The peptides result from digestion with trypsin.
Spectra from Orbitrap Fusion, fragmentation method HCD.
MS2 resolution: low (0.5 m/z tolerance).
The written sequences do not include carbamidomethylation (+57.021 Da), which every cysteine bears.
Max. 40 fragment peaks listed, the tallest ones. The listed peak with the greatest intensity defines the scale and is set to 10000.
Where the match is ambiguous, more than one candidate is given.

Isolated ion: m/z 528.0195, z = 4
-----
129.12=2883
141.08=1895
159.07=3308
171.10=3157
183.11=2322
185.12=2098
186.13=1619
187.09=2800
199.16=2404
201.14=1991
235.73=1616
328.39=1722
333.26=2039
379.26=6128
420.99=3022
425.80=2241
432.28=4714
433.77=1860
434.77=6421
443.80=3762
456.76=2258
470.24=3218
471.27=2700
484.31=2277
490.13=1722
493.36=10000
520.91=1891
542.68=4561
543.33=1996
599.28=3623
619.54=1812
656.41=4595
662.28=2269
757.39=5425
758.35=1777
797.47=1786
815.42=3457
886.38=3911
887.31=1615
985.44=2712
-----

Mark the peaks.
y3 +TGR	333.26
y4 +H	470.24
y4^2	235.73
y5 +E	599.28
y6 +G	656.41
y7 +T	757.39
y7^2	379.26
y8 +E	886.38
y8^2	443.80
y9 +V	985.44
y9^2	493.36
y12^3 +PLV	432.28
b2 +GE	187.09
b9	815.42
b10^2 +P	456.76
b9-18	797.47
a2	159.07
y10^2 or y16^3	542.68
y8 13C	887.31

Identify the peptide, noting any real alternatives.
  GEGKLSADGPLVVETGEHTGR (confidence 99%)